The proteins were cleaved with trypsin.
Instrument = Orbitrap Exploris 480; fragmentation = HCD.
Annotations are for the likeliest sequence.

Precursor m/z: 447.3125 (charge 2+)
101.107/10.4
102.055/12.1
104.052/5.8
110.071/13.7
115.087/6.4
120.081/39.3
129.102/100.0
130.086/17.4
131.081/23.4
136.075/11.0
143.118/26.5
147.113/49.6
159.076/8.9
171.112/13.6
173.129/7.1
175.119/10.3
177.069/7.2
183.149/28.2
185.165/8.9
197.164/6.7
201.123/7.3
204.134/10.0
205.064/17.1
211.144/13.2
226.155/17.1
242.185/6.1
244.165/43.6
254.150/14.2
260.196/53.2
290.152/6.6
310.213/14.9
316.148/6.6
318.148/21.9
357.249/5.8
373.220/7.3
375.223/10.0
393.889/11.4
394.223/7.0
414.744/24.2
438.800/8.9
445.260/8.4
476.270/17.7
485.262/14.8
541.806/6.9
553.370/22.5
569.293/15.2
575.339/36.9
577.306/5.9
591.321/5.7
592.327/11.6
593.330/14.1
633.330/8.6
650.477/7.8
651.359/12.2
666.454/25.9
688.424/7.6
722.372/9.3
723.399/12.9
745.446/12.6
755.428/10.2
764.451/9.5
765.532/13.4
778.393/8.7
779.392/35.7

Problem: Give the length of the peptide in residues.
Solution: A total of 8 residues.

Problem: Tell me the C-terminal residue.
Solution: Lysine (K).

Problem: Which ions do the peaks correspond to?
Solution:
m/z 129.10: y1-H2O
m/z 147.11: y1
m/z 244.17: y2
m/z 666.45: y6
m/z 553.37: y5
m/z 130.09: y1-NH3
m/z 226.16: y2-H2O
m/z 310.21: internal-VLP
m/z 211.14: b2-NH3
m/z 101.11: a1
m/z 438.80: precursor-NH3++
m/z 357.25: y3

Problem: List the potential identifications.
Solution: KVLPVLPK
Match confidence: firm

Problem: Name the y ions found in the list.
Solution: y1, y2, y3, y5 and y6.

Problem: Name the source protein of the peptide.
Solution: Chorismate mutase/prephenate dehydratase (TyrA) (BT_3933, Q8A0T8, Bacteroides thetaiotaomicron), residues 73 to 80 (not unique: other genes encoding it, 3).